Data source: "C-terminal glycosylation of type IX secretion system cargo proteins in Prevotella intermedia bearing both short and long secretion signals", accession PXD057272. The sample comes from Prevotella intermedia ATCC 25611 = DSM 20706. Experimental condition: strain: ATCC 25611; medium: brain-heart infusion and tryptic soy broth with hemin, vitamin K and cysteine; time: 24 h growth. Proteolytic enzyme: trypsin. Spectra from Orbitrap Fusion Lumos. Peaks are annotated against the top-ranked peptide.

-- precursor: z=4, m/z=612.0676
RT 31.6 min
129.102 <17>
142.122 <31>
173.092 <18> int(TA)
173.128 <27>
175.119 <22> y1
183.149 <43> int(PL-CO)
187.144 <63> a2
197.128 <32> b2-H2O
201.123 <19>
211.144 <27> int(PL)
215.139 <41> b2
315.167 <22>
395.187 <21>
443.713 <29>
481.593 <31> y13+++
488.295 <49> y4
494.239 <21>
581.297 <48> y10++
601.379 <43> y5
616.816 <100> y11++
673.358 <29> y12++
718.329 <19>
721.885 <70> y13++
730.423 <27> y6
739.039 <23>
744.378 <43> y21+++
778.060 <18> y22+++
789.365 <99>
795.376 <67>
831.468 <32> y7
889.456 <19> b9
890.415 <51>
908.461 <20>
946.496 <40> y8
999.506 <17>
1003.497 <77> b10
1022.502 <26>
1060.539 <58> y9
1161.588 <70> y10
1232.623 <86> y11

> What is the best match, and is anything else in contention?
LTAGGRGEFNPLATNDTELGKQR
Confidence in the match: 99%
Apparently also in the isolation window: SLNISNNGFTR [z=2] - b2 201.12, b3 315.17, y7 795.38, y8 908.46, y9 1022.50